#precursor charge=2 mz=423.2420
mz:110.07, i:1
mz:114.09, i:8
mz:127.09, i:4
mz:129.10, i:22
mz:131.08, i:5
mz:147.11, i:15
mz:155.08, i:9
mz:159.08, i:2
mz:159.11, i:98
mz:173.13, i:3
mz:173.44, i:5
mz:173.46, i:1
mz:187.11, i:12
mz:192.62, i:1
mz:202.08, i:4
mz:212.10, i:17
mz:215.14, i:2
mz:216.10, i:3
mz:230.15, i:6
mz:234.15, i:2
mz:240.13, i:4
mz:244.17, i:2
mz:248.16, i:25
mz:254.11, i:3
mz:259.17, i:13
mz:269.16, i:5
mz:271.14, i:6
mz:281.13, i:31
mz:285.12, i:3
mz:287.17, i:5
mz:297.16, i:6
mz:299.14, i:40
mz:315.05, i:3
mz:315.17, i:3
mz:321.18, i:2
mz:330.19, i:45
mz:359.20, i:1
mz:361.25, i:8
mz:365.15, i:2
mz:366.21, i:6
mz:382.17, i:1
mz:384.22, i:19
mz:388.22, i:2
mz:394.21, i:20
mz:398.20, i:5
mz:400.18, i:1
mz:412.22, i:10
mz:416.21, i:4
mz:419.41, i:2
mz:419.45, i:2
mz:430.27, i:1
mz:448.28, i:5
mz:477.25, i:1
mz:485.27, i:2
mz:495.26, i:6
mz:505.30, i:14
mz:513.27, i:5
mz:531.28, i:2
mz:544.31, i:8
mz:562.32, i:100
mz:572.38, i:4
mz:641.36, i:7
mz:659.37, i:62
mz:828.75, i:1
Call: SVPGGSITK, 0.99
PTMs: none; Monoisotopic mass: 844.4654 Da; Explained intensity: 74%; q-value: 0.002; Protein: Nuclear receptor corepressor 2 (NCOR2, Q9Y618); Residues: 1202-1210; Taxon: Homo sapiens; Observed mass: 844.469 Da; Order taken from the database: S1-V2
Annotated peaks: 127.09 -> int PG-28; 129.10 -> y1-18; 147.11 -> y1; 155.08 -> int PG; 159.11 -> a2; 187.11 -> b2; 202.08 -> int GGS; 212.10 -> int PGG; 215.14 -> int IT; 230.15 -> y2-18; 248.16 -> y2; 299.14 -> int PGGS; 315.17 -> int GGSI; 321.18 -> y7-18(2+); 330.19 -> y7(2+); 359.20 -> int GSIT; 361.25 -> y3; 398.20 -> b5; 412.22 -> int PGGSI; 430.27 -> y4-18; 448.28 -> y4; 505.30 -> y5; 513.27 -> int PGGSIT; 544.31 -> y6-18; 562.32 -> y6; 641.36 -> y7-18; 659.37 -> y7

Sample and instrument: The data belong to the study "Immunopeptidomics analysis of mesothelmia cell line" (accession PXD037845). organism=Homo sapiens. Measurement was carried out with no protease digestion. The mass spectrometer used for acquisition was Orbitrap Fusion.